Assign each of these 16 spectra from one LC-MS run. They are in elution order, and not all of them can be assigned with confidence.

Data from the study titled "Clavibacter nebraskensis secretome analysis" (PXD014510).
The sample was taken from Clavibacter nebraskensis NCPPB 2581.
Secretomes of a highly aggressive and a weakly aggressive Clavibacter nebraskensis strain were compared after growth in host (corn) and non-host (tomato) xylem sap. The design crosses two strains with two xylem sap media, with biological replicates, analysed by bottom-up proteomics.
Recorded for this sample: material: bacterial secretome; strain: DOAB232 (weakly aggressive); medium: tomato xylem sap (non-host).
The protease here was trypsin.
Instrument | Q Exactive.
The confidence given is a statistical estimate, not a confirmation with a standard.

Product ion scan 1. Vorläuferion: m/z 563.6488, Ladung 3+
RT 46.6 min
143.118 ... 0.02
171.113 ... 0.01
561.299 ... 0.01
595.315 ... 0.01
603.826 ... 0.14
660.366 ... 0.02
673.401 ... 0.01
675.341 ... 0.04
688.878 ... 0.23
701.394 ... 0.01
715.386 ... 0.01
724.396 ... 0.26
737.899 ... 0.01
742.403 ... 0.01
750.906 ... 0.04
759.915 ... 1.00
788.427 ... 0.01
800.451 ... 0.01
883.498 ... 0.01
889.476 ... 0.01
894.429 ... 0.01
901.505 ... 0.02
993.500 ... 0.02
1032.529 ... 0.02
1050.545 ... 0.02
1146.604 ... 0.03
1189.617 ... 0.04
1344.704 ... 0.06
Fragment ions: -
Peptide matches: no confident match
Measured neutral mass: 1687.925 Da

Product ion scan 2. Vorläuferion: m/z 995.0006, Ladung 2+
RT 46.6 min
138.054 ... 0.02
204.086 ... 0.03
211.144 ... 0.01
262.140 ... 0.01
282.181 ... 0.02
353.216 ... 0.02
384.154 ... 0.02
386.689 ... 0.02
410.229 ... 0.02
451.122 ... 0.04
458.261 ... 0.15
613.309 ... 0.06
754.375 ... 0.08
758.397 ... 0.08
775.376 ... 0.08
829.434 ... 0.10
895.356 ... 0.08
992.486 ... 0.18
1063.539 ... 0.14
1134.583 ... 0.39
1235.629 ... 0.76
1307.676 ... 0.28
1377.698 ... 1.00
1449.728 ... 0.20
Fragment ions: y2 (262.140), y4 (458.261), y7 (758.397), y8 (829.434), y9 (992.486), y10 (1063.539), y11 (1134.583), y12 (1235.629), y14 (1377.698), b9 (754.375), int PL (211.144), int PLA (282.181), int PLAA (353.216)
Peptide matches:
- AGDSPLAAATAAYAAQTPVDK (very likely, 90%)
Calculated mass: 1987.9851 Da
Error: +0.8 ppm
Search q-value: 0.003
Protein match: Conserved secreted protein (CMN_00466, A0AAI8ZGD3)
Location: 122-142
Organism: Clavibacter nebraskensis
Measured neutral mass: 1987.987 Da

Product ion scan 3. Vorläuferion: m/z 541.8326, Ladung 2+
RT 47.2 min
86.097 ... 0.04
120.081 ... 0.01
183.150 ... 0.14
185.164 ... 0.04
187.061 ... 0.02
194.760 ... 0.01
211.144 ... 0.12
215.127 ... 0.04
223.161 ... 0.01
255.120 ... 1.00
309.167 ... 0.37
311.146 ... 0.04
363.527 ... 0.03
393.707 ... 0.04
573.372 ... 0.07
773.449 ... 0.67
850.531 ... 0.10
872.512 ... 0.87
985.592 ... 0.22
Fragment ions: y5 (573.372), y7 (773.449), y8 (872.512), y9 (985.592), b2 (211.144), a2 (183.150), imm. L/I (86.097)
Peptide matches:
- PLVAEITALR (very likely, 85%)
- other (long shot, 15%)
Calculated mass: 1081.6495 Da
Error: +1.0 ppm
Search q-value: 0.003
Protein match: PgiA protein (pgiA, A0AAI8ZIK9)
Location: 62-71
Organism: Clavibacter nebraskensis
Measured neutral mass: 1081.651 Da

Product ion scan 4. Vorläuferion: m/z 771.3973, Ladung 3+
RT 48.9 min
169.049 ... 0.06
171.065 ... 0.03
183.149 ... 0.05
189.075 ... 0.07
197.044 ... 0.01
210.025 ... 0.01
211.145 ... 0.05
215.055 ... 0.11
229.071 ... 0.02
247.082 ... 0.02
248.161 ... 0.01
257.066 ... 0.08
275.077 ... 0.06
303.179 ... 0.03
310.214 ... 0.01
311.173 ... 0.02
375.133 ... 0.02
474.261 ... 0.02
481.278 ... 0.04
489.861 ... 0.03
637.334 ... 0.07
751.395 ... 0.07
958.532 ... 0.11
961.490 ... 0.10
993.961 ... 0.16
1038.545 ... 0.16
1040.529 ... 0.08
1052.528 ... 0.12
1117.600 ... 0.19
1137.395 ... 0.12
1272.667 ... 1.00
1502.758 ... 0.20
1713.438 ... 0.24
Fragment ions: y2 (248.161), y7 (751.395), y10 (1038.545), y12 (1272.667), b2 (211.145), b3 (310.214), b10 (1040.529), a2 (183.149)
Peptide matches:
- PIVSSDIVNDPHSSIFDAGLTK (very likely, 90%)
Calculated mass: 2311.1696 Da
Error: +0.2 ppm
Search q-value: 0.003
Protein match: Glyceraldehyde-3-phosphate dehydrogenase (gapA, A0AAI9EKG6)
Location: 281-302
Organism: Clavibacter nebraskensis
Measured neutral mass: 2311.170 Da

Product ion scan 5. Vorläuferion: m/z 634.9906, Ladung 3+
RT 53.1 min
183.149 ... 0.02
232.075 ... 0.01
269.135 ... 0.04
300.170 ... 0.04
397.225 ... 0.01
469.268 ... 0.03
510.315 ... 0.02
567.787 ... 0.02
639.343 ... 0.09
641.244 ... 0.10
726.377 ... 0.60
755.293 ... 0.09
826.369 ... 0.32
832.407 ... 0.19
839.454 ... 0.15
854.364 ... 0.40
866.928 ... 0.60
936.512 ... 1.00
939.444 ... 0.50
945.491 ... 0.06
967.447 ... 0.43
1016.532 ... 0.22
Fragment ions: y5 (639.343), y6 (726.377), y7 (839.454), y8 (936.512), y16(2+) (866.928), b8 (755.293), b9 (854.364), b10 (967.447), a9 (826.369)
Peptide matches:
- AVGDFDAGVIPISYTTVR + a sodium ion in place of a proton (+21.982 Da) (site open) (toss-up, 40%)
- other (toss-up, 60%)
Measured neutral mass: 1901.950 Da

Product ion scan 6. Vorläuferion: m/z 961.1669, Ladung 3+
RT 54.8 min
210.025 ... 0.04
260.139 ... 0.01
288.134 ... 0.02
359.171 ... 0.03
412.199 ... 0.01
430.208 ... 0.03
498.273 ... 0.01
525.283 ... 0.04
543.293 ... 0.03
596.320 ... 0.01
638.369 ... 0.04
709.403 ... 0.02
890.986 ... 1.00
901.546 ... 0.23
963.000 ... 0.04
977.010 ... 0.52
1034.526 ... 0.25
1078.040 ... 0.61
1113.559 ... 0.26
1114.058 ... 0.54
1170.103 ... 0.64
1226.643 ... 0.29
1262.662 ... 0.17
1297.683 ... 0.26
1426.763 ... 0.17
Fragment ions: y9 (901.546), y15 (1426.763), y18(2+) (890.986), y20(2+) (977.010), y21(2+) (1034.526), y22(2+) (1078.040), y23(2+) (1113.559), y24(2+) (1170.103), y25(2+) (1226.643), y27(2+) (1297.683), b2 (288.134), b3 (359.171), b4 (430.208), b5 (543.293), b4-18 (412.199), b5-18 (525.283), b6-18 (638.369), b7-18 (709.403), a2 (260.139), y23(2+) iso1 (1114.058)
Peptide matches:
- TWAALLASN(deam)GDPTRPGNAADGITVITAAR (very likely, 90%)
Calculated mass: 2880.4730 Da
Error: +2.0 ppm
Protein match: Conserved secreted protein (CMN_00309, A0AAI8ZFZ3)
Location: 184-212
Organism: Clavibacter nebraskensis
Measured neutral mass: 2880.479 Da

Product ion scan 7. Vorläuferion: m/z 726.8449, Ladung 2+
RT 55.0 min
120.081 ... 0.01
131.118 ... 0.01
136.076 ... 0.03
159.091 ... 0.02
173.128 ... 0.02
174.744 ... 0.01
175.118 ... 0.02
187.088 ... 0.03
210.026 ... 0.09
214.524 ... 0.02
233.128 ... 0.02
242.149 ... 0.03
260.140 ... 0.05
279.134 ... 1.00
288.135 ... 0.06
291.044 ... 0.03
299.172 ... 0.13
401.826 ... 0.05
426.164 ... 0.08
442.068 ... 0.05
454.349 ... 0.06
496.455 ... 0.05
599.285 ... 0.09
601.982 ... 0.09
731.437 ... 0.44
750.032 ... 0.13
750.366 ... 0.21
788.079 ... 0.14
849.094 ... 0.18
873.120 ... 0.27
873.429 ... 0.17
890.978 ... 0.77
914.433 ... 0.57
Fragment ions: y2 (279.134), y3 (426.164), b2 (242.149), b3 (299.172), b9 (914.433), imm. Y (136.076), imm. W (159.091)
Peptide matches:
- IQGLWGGSDIM(ox)PY (toss-up, 60%)
- other (toss-up, 40%)
Measured neutral mass: 1451.675 Da

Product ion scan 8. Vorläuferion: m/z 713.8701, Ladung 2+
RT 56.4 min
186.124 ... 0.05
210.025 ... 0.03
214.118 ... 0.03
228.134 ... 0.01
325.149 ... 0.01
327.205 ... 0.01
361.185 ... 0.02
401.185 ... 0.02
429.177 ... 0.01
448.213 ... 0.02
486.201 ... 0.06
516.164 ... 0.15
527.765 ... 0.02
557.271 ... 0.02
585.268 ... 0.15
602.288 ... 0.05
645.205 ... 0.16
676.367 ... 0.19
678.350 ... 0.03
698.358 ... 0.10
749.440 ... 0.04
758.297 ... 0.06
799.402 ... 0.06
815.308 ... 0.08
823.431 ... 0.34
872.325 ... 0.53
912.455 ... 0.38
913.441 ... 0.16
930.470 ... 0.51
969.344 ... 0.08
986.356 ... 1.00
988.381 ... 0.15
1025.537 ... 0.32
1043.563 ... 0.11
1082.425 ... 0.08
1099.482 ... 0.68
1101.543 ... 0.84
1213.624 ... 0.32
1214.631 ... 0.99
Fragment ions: y3 (361.185), y6 (676.367), y7 (823.431), y10 (1213.624), b2 (214.118), b3 (327.205), a2 (186.124)
Peptide matches:
- NVLNYFTTLGER (likely, 65%)
- other (long shot, 35%)
Measured neutral mass: 1425.726 Da

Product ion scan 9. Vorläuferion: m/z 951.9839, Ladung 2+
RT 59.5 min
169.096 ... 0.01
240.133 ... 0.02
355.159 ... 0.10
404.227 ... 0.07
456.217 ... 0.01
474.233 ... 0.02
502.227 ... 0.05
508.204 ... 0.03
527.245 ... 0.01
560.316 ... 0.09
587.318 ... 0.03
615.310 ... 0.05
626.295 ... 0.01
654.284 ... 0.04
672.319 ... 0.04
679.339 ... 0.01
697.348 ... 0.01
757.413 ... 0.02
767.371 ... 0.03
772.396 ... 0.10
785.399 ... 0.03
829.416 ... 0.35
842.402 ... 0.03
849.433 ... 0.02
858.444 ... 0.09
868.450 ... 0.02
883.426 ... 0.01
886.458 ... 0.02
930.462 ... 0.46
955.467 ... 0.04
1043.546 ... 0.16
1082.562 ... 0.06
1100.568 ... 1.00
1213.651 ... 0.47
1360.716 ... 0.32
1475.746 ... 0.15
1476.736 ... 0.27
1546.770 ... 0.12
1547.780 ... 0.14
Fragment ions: y3 (404.227), y5 (560.316), y7 (772.396), y8 (829.416), y9 (930.462), y10 (1043.546), y11 (1100.568), y12 (1213.651), y13 (1360.716), y14 (1475.746), y15 (1546.770), y11-18 (1082.562), y17-17(2+) (849.433), b9-18 (842.402), int PA (169.096), int PAA (240.133), int PAAD (355.159), int PAADF (502.227), int PAADFL (615.310), y15 iso1 (1547.780)
Peptide matches:
- STPAADFLGLTGPDGVWAK (near certain, 99%)
Calculated mass: 1901.9523 Da
Error: +0.5 ppm
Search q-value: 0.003
Protein match: Secreted serine protease, peptidase family S8A (sbtB, A0AAI8ZK50)
Location: 166-184
Organism: Clavibacter nebraskensis
Measured neutral mass: 1901.953 Da

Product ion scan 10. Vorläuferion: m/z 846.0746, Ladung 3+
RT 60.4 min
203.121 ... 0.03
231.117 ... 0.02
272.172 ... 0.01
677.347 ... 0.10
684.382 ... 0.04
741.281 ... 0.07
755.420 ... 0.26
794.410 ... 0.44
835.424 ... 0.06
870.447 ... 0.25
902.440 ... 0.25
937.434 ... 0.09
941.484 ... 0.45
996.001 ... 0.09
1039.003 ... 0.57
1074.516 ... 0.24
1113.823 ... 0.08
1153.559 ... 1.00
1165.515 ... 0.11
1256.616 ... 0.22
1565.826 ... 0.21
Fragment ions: y2 (272.172), y6 (684.382), y7 (755.420), y8 (870.447), y9 (941.484), y12 (1256.616), y15 (1565.826), y17(2+) (902.440), y19(2+) (1039.003), y20(2+) (1074.516), y22(2+) (1153.559), b2 (231.117), a2 (203.121)
Peptide matches:
- MVGTASWTDPVLDSLADANAQVPR, carrying a sodium ion in place of a proton (+21.982 Da) at an undetermined site (toss-up, 40%)
- other (toss-up, 60%)
Measured neutral mass: 2535.202 Da

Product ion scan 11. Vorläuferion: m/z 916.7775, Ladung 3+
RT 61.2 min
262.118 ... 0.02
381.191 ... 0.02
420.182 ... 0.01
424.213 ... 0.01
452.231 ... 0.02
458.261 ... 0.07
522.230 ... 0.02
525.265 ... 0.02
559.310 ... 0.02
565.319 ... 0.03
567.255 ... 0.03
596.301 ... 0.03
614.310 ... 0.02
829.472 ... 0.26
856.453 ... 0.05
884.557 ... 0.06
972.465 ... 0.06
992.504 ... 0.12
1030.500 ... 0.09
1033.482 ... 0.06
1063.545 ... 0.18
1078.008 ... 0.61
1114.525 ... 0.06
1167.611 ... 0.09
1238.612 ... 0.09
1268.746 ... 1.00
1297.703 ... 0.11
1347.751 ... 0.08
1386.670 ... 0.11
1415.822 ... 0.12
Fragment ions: y4 (424.213), y5 (525.265), y6 (596.301), y12 (1238.612), y21(2+) (1078.008), b3 (262.118)
Peptide matches:
- GFGFIAPDNGTADVFAHYSAIATGGYK with an M+1 precursor (very likely, 90%)
Calculated mass: 2746.3027 Da
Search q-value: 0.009
Protein match: Cold shock DNA-binding protein (cspA1, A0AAI8ZIH8)
Location: 14-40
Organism: Clavibacter nebraskensis
Measured neutral mass: 2747.311 Da (M+1 peak)

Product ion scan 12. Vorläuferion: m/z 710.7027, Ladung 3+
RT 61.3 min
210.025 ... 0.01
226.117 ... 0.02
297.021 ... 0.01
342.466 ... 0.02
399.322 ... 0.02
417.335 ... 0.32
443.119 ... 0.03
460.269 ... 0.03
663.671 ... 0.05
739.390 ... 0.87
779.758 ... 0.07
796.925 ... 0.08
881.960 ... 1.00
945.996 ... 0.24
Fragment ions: y3 (460.269), y13(2+) (739.390), y16(2+) (881.960), y17(2+) (945.996), int PQ (226.117)
Peptide matches:
- AAPQAVDPASAEQSLLVWVR plus a sodium ion in place of a proton (+21.982 Da), site not determined (toss-up, 40%)
- other (toss-up, 60%)
Measured neutral mass: 2129.086 Da

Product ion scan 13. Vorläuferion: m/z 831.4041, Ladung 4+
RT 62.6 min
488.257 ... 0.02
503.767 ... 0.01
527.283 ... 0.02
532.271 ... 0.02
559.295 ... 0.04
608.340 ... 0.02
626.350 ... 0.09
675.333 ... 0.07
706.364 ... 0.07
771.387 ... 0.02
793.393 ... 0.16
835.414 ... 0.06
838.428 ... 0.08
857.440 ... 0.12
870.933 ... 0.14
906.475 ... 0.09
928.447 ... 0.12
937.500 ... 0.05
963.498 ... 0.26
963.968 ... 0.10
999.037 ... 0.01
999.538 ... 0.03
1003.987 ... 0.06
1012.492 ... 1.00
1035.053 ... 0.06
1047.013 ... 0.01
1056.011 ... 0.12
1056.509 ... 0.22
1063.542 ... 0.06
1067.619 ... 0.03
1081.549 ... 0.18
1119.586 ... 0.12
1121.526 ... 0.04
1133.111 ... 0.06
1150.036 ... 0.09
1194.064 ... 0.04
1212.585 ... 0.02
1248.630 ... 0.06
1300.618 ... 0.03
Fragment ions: y5 (488.257), y6 (559.295), y7 (706.364), y8 (793.393), y9 (906.475), y10 (963.498), y12 (1119.586), y16(2+) (771.387), y17(2+) (835.414), y18(2+) (870.933), y19(2+) (928.447), y20(2+) (963.968), y21(2+) (1012.492), y22(2+) (1056.011), y23(2+) (1121.526), y24(2+) (1150.036), b5 (527.283), b6 (626.350), b8 (838.428), b9 (937.500), b11 (1081.549), b12 (1212.585), y21-17(2+) (1003.987), y22-18(2+) (1047.013), b6-18 (608.340), b11-18 (1063.542), y22(2+) iso1 (1056.509)
Peptide matches:
- TPTVQVPDVSGMSPADAQSAIEGVGLSFAQGGAR + a sodium ion in place of a proton (+21.982 Da) (site open) (very likely, 90%)
Protein match: Penicillin-binding protein (pbpD, A0AAI8ZH31)
Location: 706-739
Organism: Clavibacter nebraskensis
Measured neutral mass: 3321.587 Da

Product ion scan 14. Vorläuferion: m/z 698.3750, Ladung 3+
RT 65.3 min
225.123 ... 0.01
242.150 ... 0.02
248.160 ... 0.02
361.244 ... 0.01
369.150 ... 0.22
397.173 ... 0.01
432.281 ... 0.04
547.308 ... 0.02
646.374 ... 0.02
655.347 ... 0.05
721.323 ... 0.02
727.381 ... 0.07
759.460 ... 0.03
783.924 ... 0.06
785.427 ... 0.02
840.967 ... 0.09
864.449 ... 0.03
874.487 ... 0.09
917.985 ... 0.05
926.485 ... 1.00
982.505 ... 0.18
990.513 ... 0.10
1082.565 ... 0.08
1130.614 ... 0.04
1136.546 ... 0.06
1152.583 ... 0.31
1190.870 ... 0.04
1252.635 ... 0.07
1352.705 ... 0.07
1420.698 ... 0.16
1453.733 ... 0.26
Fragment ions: -
Peptide matches: unknown
Measured neutral mass: 2092.103 Da

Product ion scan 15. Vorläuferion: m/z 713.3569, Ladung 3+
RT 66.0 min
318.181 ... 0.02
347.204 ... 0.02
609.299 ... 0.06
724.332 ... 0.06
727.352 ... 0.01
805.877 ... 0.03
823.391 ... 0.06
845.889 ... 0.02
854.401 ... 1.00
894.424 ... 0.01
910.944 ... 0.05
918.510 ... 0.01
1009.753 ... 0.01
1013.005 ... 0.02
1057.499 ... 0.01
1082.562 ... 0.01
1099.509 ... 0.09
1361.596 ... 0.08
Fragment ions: -
Peptide matches: no confident match
Measured neutral mass: 2137.049 Da

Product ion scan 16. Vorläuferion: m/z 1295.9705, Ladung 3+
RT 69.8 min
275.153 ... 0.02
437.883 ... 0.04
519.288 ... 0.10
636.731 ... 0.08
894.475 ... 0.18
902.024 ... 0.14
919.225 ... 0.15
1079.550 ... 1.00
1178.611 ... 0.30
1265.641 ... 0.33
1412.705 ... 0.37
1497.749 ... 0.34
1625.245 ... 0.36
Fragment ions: y5 (519.288), y8 (894.475), y10 (1079.550), y11 (1178.611), y12 (1265.641), y13 (1412.705), b13 (1497.749)
Peptide matches:
- FTDLPGVQQHFNIPASTVDEEFFSVGQLFDGSSIR with an M+1 precursor (toss-up, 60%)
- other (toss-up, 40%)
Measured neutral mass: 3884.890 Da (M+1 peak)